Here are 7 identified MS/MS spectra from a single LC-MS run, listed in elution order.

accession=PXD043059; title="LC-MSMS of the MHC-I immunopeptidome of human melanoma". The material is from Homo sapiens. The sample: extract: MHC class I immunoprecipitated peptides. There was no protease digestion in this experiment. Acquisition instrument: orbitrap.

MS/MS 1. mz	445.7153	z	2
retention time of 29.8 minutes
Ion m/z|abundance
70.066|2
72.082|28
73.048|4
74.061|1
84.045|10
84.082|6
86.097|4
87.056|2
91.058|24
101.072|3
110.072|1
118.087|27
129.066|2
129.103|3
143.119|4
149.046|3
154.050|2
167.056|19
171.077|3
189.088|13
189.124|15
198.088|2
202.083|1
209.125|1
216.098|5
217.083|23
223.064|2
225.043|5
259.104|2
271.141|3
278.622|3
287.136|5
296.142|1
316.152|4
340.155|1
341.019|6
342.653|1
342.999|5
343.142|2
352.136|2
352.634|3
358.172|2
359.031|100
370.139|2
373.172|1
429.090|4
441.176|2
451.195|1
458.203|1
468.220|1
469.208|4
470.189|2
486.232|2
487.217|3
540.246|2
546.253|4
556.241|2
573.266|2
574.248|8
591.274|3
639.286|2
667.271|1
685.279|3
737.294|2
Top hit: SEVGNSQAV - 99%
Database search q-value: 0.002
Source protein: Receptor tyrosine-protein kinase erbB-3 (ERBB3, P21860)
What each peak is: 118.087: y(1) | 189.124: y(2) | 217.083: b(2) | 316.152: b(3) | 373.172: b(4) | 487.217: b(5) | 574.248: b(6) | 469.208: b(5)-H2O | 470.189: b(5)-NH3 | 556.241: b(6)-H2O | 685.279: b(7)-NH3 | 189.088: a(2) | 546.253: a(6) | 259.104: GNS internal | 271.141: VGN internal | 287.136: SQA internal | 358.172: VGNS internal | 72.082: imm. V | 84.045: imm. E-H2O | 87.056: imm. N | 101.072: imm. Q

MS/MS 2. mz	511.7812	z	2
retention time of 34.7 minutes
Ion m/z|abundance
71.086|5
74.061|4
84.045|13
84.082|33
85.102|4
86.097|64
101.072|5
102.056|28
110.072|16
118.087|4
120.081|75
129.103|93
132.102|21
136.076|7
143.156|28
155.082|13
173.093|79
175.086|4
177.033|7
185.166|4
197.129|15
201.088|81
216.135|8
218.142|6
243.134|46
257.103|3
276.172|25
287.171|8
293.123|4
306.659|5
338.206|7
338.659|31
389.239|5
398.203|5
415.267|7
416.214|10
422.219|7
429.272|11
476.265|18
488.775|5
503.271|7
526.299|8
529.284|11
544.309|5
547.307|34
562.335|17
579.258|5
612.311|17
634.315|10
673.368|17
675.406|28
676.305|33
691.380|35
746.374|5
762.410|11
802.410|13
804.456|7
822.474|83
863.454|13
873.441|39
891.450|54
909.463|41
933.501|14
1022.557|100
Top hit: AEFKASKEI - 99%
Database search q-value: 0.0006
Source protein: Abnormal spindle-like microcephaly-associated protein (ASPM, Q8IZT6)
What each peak is: 132.102: y(1) | 389.239: y(3) | 476.265: y(4) | 547.307: y(5) | 675.406: y(6) | 338.206: y(6)²⁺ | 822.474: y(7) | 201.088: b(2) | 634.315: b(6) | 762.410: b(7) | 891.450: b(8) | 243.134: y(2)-H2O | 804.456: y(7)-H2O | 933.501: y(8)-H2O | 529.284: b(5)-H2O | 873.441: b(8)-H2O | 173.093: a(2) | 503.271: precursor-NH3²⁺ | 1022.557: precursor | 216.135: SK internal | 276.172: FK internal | 287.171: KAS internal | 415.267: KASK internal | 416.214: ASKE internal | 84.045: imm. E-H2O | 84.082: imm. K-NH3 | 86.097: imm. L/I | 102.056: imm. E | 120.081: imm. F

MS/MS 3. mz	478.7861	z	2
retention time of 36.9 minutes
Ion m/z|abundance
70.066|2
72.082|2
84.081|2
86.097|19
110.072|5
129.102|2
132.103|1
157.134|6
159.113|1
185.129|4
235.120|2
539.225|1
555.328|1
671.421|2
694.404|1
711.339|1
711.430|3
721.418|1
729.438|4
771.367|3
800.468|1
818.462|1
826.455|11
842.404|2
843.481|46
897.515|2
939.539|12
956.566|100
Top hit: REIGVRNI - 90%
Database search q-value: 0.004
Source protein: Structural maintenance of chromosomes protein 1A (SMC1A, Q14683)
What each peak is: 132.103: y(1) | 671.421: y(6) | 800.468: y(7) | 555.328: b(5) | 711.430: b(6) | 694.404: b(6)-NH3 | 956.566: precursor | 72.082: imm. V | 86.097: imm. L/I

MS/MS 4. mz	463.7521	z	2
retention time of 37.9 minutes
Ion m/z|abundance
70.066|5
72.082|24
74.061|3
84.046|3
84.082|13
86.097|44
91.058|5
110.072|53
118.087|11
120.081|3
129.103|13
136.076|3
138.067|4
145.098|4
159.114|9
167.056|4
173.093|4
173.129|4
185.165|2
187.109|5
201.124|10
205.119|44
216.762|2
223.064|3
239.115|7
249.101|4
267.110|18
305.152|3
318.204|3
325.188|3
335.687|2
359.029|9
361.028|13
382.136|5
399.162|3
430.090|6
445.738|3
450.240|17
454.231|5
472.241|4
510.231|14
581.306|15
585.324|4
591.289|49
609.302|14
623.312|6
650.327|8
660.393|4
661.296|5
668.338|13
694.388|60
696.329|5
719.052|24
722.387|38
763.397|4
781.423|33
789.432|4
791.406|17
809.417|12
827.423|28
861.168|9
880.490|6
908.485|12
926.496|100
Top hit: HEDKVLSV - 99%
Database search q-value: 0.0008
Source protein: Ribosome biogenesis protein WDR12 (WDR12, Q9GZL7)
What each peak is: 118.087: y(1) | 205.119: y(2) | 318.204: y(3) | 660.393: y(6) | 789.432: y(7) | 267.110: b(2) | 382.136: b(3) | 510.231: b(4) | 609.302: b(5) | 305.152: b(5)²⁺ | 722.387: b(6) | 809.417: b(7) | 187.109: y(2)-H2O | 249.101: b(2)-H2O | 591.289: b(5)-H2O | 791.406: b(7)-H2O | 239.115: a(2) | 581.306: a(5) | 694.388: a(6) | 781.423: a(7) | 926.496: precursor | 173.129: LS-CO internal | 201.124: LS internal | 472.241: EDKV internal | 72.082: imm. V | 84.046: imm. E-H2O | 84.082: imm. K-NH3 | 86.097: imm. L/I | 110.072: imm. H

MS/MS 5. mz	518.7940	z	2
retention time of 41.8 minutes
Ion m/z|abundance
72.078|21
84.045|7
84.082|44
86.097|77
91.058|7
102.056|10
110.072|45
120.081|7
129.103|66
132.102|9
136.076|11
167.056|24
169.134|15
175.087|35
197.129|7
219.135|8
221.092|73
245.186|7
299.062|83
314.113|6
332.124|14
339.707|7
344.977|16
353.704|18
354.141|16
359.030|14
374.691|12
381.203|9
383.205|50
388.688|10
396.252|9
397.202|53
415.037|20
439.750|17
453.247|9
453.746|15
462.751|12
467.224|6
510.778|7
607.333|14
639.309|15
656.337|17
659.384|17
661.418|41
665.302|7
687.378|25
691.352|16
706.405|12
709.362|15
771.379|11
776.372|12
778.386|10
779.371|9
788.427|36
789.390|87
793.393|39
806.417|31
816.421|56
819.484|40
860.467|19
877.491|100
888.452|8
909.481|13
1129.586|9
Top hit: SEHLKNPVI - 98%
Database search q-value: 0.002
Source protein: Stress-induced-phosphoprotein 1 (STIP1, P31948)
What each peak is: 132.102: y(1) | 354.141: b(3) | 467.224: b(4) | 709.362: b(6) | 806.417: b(7) | 453.247: b(8)²⁺ | 691.352: b(6)-H2O | 789.390: b(7)-NH3 | 888.452: b(8)-NH3 | 84.045: imm. E-H2O | 84.082: imm. K-NH3 | 86.097: imm. L/I | 102.056: imm. E | 110.072: imm. H

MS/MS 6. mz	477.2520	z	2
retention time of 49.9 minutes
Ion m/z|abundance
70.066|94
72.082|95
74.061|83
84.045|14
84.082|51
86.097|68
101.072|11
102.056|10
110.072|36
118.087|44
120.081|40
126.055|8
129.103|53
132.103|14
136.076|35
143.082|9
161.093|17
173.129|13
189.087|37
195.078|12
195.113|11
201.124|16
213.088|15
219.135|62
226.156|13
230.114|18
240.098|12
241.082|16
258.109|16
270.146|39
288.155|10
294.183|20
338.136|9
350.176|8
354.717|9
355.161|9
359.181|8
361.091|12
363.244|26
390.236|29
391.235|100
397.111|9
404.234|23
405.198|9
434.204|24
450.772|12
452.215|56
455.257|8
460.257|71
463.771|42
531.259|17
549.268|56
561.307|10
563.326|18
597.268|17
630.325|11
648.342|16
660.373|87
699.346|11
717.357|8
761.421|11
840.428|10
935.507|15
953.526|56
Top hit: QEPPPVSTV - 99%
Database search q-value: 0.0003
Source protein: Tensin-3 (TNS3, Q68CZ2)
What each peak is: 118.087: y(1) | 219.135: y(2) | 258.109: b(2) | 355.161: b(3) | 452.215: b(4) | 549.268: b(5) | 648.342: b(6) | 201.124: y(2)-H2O | 288.155: y(3)-H2O | 240.098: b(2)-H2O | 241.082: b(2)-NH3 | 338.136: b(3)-NH3 | 434.204: b(4)-H2O | 531.259: b(5)-H2O | 630.325: b(6)-H2O | 717.357: b(7)-H2O | 101.072: a(1) | 230.114: a(2) | 294.183: PPV internal | 391.235: PPPV internal | 70.066: imm. P | 72.082: imm. V | 74.061: imm. T | 84.045: imm. E-H2O | 102.056: imm. E

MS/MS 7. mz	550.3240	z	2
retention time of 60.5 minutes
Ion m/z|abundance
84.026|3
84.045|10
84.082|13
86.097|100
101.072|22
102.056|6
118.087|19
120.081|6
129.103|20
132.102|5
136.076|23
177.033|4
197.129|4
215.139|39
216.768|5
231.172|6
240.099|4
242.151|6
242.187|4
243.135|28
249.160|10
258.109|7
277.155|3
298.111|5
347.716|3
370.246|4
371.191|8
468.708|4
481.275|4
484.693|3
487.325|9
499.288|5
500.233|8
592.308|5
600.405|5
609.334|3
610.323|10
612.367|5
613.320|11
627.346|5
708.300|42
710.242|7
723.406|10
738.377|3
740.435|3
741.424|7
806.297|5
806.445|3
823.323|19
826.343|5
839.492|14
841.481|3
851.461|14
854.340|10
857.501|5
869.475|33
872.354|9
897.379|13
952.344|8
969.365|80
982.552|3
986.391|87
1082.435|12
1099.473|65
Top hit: LEQELKQIV - 98%
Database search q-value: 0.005
Source protein: Exocyst complex component 4 (EXOC4, Q96A65)
What each peak is: 118.087: y(1) | 231.172: y(2) | 487.325: y(4) | 600.405: y(5) | 857.501: y(7) | 243.135: b(2) | 371.191: b(3) | 500.233: b(4) | 613.320: b(5) | 741.424: b(6) | 869.475: b(7) | 982.552: b(8) | 839.492: y(7)-H2O | 723.406: b(6)-H2O | 851.461: b(7)-H2O | 215.139: a(2) | 841.481: a(7) | 370.246: LKQ internal | 499.288: QELK internal | 84.045: imm. E-H2O | 84.082: imm. K-NH3 | 86.097: imm. L/I | 101.072: imm. Q | 102.056: imm. E